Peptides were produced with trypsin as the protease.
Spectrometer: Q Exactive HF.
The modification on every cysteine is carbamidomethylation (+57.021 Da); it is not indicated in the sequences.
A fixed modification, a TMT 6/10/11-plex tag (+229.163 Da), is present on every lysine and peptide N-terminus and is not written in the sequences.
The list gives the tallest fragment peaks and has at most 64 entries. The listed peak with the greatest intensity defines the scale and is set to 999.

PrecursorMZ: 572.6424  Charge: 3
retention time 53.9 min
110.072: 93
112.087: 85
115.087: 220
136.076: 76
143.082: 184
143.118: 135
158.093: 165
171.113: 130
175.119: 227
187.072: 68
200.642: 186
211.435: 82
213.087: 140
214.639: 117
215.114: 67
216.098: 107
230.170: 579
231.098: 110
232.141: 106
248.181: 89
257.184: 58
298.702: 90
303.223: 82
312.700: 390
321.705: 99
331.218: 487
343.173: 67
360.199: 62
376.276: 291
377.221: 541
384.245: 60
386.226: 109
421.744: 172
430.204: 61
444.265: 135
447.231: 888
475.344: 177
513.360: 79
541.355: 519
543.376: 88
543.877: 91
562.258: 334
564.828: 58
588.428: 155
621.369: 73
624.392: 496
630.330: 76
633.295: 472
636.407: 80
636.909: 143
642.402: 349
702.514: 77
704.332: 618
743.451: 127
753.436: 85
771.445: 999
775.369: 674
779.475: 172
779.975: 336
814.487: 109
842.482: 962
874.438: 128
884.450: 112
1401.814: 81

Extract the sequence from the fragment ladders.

In neutral form, the 3+ precursor at m/z 572.6424 has a mass of 1714.905 Da.

y-ion ladder, read starting at the C-terminus, from H2O plus a proton (19.018):
y1 175.119: +156.101 = R
y2 232.141: +57.022 = G
y3 360.199: +128.058 = Q
y4 447.231: +87.032 = S
y5 562.258: +115.027 = D
y6 633.295: +71.037 = A
y7 704.332: +71.037 = A
y8 775.369: +71.037 = A
y9 874.438: +99.069 = V
Step from the final y ion to the whole peptide (MH+): 841.47 = a stretch of undetermined residues

b ladder (N-terminus first), start = proton (1.007):
b1 331.218: +330.211 = T with the terminal +229.16
b3 541.355: +210.137 = a gap, perhaps L/I + P
b4 642.402: +101.047 = T
b5 771.445: +129.043 = E
b6 842.482: +71.037 = A

Reading, N- to C-terminus: T(210.137 Da)TEAVAAADSQGR (unresolved stretches are given as masses).

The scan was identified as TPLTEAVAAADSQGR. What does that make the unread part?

- PL: calculated 210.137, observed 210.137
Its calculated mass is 1714.905 Da, and the precursor gives 1714.905.

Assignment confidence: almost certain
Peak assignments: 771.445 = b5+ | 842.482 = b6+ | 447.231 = y4+ | 775.369 = y8+ | 704.332 = y7+ | 230.170 = intact tag | 541.355 = b3+ | 624.392 = b4-H2O+ | 331.218 = b1+ | 633.295 = y6+ | 642.402 = b4+ | 562.258 = y5+ | 175.119 = y1+ | 115.087 = internal-AA-CO | 143.082 = internal-AA | 158.093 = y1-NH3+ | 213.087 = internal-TE-H2O | 143.118 = internal-AV-CO | 171.113 = internal-AV | 874.438 = y9+ | 743.451 = a5+ | 231.098 = internal-TE | 814.487 = a6+ | 216.098 = internal-SQ | 232.141 = y2+ | 112.087 = imm R-NH3 | 753.436 = b5-H2O+ | 303.223 = a1+ | 513.360 = a3+ | 187.072 = internal-AD | 343.173 = y3-NH3+ | 215.114 = y2-NH3+ | 360.199 = y3+ | 430.204 = y4-NH3+